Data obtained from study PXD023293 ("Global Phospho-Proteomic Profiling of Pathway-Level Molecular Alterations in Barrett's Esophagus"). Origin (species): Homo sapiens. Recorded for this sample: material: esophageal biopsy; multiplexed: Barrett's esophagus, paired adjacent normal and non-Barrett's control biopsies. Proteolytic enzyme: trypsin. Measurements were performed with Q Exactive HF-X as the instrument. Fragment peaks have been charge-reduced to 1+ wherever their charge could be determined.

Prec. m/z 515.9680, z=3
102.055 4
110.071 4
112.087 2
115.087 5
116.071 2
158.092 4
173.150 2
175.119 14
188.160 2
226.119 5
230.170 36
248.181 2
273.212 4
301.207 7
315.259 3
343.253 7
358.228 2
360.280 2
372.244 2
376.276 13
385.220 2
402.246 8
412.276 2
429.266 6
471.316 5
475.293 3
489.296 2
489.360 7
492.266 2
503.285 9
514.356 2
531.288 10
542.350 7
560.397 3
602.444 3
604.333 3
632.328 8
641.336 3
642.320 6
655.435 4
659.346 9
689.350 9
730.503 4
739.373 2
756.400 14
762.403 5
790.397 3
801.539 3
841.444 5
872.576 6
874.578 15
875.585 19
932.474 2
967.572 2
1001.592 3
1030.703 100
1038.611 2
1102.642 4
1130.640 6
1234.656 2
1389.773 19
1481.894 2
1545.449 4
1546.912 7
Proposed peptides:
1. [TMT6plex]-GWK[TMT6plex]GNELQR, 90%
Elemental formula: C63[13C]8H114N18[15N]2O18
Precursor mass error: -0.5 ppm
Share of listed intensity explained: 19%
Bond coverage: 4 of 8
Protein: Large ribosomal subunit protein mL51 (MRPL51, Q4U2R6)
Residues: 82-90
Precursor neutral mass: 1544.882 Da
Order not fixed by the main ion series: G1-G4, L7-Q8
Explained peaks:
| m/z | ion |
|---|---|
| 175.12 | y1 |
| 659.35 | y5 |
| 1001.59 | b5 |
| 1130.64 | b6 |
| 158.09 | y1-NH3 |
| 641.34 | y5-H2O |
| 642.32 | y5-NH3 |
| 1102.64 | a6 |
| 102.06 | Imm-E |
| 112.09 | Imm-R-NH3 |
| 230.17 | intact tag |